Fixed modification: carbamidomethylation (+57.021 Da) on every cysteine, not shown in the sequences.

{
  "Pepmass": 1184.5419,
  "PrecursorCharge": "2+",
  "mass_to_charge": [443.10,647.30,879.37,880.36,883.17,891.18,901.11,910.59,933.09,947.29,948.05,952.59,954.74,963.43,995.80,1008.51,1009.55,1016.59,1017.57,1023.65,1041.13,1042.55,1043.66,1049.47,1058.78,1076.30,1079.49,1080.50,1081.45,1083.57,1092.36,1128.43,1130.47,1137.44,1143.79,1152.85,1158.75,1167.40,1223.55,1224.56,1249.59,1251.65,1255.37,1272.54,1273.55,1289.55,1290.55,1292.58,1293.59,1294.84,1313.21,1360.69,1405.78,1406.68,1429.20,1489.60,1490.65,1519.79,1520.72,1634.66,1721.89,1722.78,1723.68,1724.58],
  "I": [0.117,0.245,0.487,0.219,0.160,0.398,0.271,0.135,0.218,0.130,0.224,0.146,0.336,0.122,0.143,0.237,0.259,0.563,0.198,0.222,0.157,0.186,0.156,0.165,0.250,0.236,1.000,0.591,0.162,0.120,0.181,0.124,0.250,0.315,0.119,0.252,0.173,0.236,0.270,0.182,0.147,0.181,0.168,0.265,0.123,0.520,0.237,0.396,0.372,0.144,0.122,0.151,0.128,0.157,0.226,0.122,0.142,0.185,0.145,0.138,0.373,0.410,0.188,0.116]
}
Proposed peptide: NASM(+15.99)QVSDNLNVAEGENSTMLK (prob. 90%)
Modifications: oxidation on M4 | Molecular formula: C94H158N28O39S2 | Precursor error: +0.4 ppm | Backbone bonds with an ion: 8 of 21 | From protein: Small ribosomal subunit protein uS3c (rps3, Q08365) | Location: 135-156 | Species: Chlamydomonas reinhardtii | Precursor neutral mass: 2367.069 Da | Order not fixed by the main ion series: N1-V6, N11-V12, G15-K22
Fragment ions: 647.30 is b6, 879.37 is y8, 880.36 is y8 13C, 963.43 is b9, 1008.51 is y9, 1079.49 is y10, 1080.50 is y10 13C, 1272.54 is b12-NH3, 1273.55 is b12-NH3 13C, 1289.55 is b12, 1290.55 is b12 13C, 1292.58 is y12, 1293.59 is y12 13C, 1360.69 is b13, 1405.78 is y13, 1489.60 is b14, 1519.79 is y14, 1520.72 is y14 13C, 1634.66 is y15, 1721.89 is y16, 1722.78 is y16 13C

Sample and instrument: The sample was obtained from Chlamydomonas reinhardtii. Sample conditions: run type: fraction series; strain: UTEX 2337 (cell wall-less); material: whole cells; extract: nuclear extract (CelLytic PN kit); method: size exclusion fractionation (BioSep-SEC-s4000), Orbitrap Fusion; fraction: 14. Cleaved with trypsin. Low-resolution MS/MS; allow 0.5 m/z on fragment masses.